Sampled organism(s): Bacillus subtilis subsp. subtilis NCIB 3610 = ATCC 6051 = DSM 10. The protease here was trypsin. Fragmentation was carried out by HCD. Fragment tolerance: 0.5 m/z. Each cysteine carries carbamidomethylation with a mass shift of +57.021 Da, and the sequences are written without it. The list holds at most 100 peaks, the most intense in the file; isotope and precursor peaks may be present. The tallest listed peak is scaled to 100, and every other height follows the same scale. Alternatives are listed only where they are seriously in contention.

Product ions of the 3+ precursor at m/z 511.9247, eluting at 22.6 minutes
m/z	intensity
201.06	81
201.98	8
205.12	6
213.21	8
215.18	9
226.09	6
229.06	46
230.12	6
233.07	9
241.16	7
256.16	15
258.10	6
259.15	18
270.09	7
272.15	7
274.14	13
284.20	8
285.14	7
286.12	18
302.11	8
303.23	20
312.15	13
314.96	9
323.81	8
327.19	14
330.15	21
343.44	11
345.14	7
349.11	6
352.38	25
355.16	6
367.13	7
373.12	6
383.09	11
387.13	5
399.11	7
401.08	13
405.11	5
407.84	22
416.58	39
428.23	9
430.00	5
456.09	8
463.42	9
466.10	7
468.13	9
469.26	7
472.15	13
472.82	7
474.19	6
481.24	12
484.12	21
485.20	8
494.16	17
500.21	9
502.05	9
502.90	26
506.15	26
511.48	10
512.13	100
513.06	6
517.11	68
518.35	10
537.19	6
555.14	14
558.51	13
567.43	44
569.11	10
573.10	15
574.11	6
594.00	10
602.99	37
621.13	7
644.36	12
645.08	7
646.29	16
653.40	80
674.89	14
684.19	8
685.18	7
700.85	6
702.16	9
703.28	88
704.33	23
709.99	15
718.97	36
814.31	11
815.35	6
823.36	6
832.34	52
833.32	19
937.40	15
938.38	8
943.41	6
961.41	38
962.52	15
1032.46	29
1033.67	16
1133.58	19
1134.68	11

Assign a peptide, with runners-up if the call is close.
- PMTATAEEGETLKR (firm)

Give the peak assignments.
y2 303.23
y5 646.29
y5^2+ 323.81
y6 703.28
y7 832.34
y8 961.41
y8^2+ 481.24
y9 1032.46
y10 1133.58
y10^2+ 567.43
y11^2+ 602.99
y12^2+ 653.40
y13^2+ 718.97
b2 229.06
b3 330.15
b4 401.08
b5 502.05
b6 573.10
b7 702.16
y2-NH3 286.12
y8-H2O 943.41
b3-H2O 312.15
b4-H2O 383.09
b5-H2O 484.12
b6-H2O 555.14
a2 201.06
a3 302.11
y7^2+ or b8^2+ 416.58
b10-H2O^2+ or y4-NH3 500.21
y4 or y9^2+ 517.11
prec-H2O^3+ 506.15
b5-H2O iso1 485.20
b6 iso1 574.11
y6 iso1 704.33
y7 iso1 833.32
y8 iso1 962.52
y10 iso1 1134.68

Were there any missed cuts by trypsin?
The peptide has 1, after K13.

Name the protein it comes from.
scyllo-inositol 2-dehydrogenase (NADP(+)) IolW (iolW, O32223), residues 105 to 118.